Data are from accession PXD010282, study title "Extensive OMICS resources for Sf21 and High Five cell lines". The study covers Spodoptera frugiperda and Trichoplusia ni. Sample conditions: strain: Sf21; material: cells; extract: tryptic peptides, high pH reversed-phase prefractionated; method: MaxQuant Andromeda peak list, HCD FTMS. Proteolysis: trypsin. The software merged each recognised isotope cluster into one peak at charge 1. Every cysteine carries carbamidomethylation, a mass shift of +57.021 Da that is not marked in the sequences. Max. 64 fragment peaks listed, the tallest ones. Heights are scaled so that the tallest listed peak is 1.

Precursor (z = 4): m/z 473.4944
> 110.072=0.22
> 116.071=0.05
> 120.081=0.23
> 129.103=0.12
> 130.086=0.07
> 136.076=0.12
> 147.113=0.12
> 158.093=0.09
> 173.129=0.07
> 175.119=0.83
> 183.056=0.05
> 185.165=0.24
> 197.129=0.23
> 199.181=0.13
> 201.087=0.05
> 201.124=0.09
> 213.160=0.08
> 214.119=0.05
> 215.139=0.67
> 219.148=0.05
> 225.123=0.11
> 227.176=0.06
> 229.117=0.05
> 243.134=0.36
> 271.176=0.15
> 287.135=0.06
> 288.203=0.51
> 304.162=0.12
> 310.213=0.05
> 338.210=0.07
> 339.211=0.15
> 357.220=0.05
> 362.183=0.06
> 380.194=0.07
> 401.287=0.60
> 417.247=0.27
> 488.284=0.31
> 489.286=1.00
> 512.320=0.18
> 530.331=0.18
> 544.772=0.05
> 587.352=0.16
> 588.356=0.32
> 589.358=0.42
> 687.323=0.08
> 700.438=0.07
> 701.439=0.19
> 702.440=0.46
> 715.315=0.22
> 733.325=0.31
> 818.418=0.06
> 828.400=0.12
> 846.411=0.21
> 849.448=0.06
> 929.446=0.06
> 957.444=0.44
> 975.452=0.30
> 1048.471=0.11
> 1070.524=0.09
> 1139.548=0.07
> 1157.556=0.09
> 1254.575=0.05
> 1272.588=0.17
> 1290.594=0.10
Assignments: 175.12 y1, 288.20 y2, 401.29 y3, 530.33 y4, 243.13 b2, 380.19 b3, 733.33 b6, 846.41 b7, 975.45 b8, 544.77 b9^2, 1290.59 b11, 158.09 y1-NH3, 271.18 y2-NH3, 512.32 y4-H2O, 225.12 b2-H2O, 362.18 b3-H2O, 715.32 b6-H2O, 828.40 b7-H2O, 957.44 b8-H2O, 1070.52 b9-H2O, 1157.56 b10-H2O, 1272.59 b11-H2O, 215.14 a2, 818.42 a7, 173.13 int LS-CO, 199.18 int LL-CO, 201.09 int AE, 201.12 int LS, 227.18 int LL, 110.07 imm H
Proposed sequence: EIHESHLELSDAELLR
Confidence: 99%
Modified residues: none
Molecular formula: C81H131N23O29
Calculated monoisotopic mass: 1889.9483 Da
Explained intensity: 54%
Bond coverage: 11 of 15
Measured neutral mass: 1889.948 Da